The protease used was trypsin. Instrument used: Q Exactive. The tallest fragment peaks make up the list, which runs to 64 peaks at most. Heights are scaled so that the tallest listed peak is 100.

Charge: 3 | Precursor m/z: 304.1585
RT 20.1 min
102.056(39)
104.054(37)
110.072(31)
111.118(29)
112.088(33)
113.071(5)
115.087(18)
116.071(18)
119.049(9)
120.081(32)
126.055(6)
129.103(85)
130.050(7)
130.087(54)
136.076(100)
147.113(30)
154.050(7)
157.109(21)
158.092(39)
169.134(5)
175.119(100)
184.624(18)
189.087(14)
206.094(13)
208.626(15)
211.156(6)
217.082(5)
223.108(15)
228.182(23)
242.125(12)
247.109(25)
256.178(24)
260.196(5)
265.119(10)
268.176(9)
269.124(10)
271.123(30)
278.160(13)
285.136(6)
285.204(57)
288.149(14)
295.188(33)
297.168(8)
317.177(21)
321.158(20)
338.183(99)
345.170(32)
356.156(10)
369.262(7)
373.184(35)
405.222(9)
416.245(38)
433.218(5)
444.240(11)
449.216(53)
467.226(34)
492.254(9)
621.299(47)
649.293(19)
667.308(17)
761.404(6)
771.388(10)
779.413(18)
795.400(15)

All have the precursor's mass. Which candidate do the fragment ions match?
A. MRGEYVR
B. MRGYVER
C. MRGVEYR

The answer is C. Series b and y, matched ions: 4 for A, 4 for B and 7 for C.

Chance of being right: 0.99
Peak annotations: 175.119: y1 | 136.076: Y immonium | 338.183: y2 | 449.216: y3-H2O | 102.056: E immonium | 158.092: y1-NH3 | 416.245: a4 | 104.054: M immonium | 467.226: y3 | 112.088: R-NH3 immonium | 345.170: b3 | 271.123: b2-NH3 | 157.109: y1-H2O | 317.177: a3 | 321.158: y2-NH3 | 779.413: y6 | 288.149: b2 | 444.240: b4 | 761.404: y6-H2O